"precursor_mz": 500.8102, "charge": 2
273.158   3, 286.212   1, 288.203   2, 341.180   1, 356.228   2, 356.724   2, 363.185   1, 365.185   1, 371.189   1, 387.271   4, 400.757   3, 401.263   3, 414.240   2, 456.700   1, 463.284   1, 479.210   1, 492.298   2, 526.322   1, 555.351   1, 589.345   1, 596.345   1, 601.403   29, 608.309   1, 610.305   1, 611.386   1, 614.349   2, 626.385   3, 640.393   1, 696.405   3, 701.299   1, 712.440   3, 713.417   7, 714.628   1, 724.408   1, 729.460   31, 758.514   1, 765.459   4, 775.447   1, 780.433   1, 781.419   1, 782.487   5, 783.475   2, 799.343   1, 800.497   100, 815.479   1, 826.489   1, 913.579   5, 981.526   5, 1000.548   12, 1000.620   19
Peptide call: SLAQK[hydroxyisobutyryl]VLR [90%]
Modified residues: hydroxyisobutyrylation on K5
Precursor error: -1.8 ppm
Bond coverage: 6 of 7
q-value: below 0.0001
Order not fixed by the main ion series: L7-R8
Peak assignments: 800.497 -> y6; 729.460 -> y5; 601.403 -> y4; 713.417 -> b6; 913.579 -> y7; 387.271 -> y3; 712.440 -> y5-NH3; 614.349 -> b5; 783.475 -> y6-NH3; 356.724 -> y5-NH3²⁺; 288.203 -> y2; 492.298 -> parent-NH3²⁺; 555.351 -> internal QK[hydroxyisobutyryl]VL; 596.345 -> b5-H2O

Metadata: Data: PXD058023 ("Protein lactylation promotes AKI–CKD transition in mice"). Organism: Mus musculus. The digestion used trypsin. Source instrument: timsTOF Pro. Fragment peaks have been charge-reduced to 1+ wherever their charge could be determined.